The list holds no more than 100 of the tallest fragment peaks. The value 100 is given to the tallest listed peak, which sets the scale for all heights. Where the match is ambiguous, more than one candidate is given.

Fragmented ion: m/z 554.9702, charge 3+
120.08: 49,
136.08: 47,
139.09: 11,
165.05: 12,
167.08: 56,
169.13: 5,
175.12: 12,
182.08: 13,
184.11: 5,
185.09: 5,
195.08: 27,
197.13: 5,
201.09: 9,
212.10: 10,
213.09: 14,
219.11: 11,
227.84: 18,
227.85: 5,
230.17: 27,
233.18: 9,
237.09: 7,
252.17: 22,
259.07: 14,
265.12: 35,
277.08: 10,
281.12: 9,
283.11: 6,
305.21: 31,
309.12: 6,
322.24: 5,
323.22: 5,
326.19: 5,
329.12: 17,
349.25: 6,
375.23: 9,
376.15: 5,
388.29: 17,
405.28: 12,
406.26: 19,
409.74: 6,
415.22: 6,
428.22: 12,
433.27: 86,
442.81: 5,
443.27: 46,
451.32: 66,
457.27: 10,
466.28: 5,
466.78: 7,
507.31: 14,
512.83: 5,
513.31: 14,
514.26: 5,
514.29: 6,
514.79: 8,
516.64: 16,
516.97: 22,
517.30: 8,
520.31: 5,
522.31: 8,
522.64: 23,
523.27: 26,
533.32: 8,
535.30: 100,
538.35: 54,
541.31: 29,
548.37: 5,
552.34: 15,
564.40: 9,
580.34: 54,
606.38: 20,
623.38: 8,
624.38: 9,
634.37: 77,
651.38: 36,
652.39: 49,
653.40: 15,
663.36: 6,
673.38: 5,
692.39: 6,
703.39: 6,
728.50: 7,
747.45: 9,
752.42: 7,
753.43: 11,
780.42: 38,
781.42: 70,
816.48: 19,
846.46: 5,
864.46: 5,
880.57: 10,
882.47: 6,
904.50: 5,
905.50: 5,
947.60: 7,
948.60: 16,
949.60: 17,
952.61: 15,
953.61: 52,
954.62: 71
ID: (tmtpro)-TEVLS(ph)PNSK(tmtpro)
Match probability: 99%
Competing matches: n/a
Molecular formula: C57[13C]14H122N13[15N]4O25P
Calculated mass: 1661.8886 Da
Mass error: +0.1 ppm
Matched intensity: 29%
Bond coverage: 8 of 8
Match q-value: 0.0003
Residues the ladder does not order: none
Assignments: whole tag at 305.21 | y4(2+) at 375.23 | b1 at 406.26 | y5-98(2+) at 409.74 | y1 at 451.32 | y6-98(2+) at 466.28 | a2 at 507.31 | b2-18 at 517.30 | prec-98(3+) at 522.31 | b2 at 535.30 | y2 at 538.35 | y8-98(2+) at 580.34 | a3 at 606.38 | b3 at 634.37 | y3 at 652.39 | b4 at 747.45 | b5-98 at 816.48

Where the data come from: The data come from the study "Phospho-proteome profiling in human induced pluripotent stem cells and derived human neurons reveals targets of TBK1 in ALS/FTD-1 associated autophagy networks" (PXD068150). The biological source of the sample is Homo sapiens. Cell pellets lysed in guanidine HCl, reduced, alkylated, LysC/trypsin digested, TMTpro 18-plex labelled and pooled; TiO2 phosphopeptide enrichment with flow-through kept; high-pH reversed-phase fractionation; Orbitrap LC-MS/MS with HCD MS2. The sample: method: TMTpro 18-plex, Orbitrap HCD MS2. Proteins were proteolysed with trypsin. Fragmentation: HCD.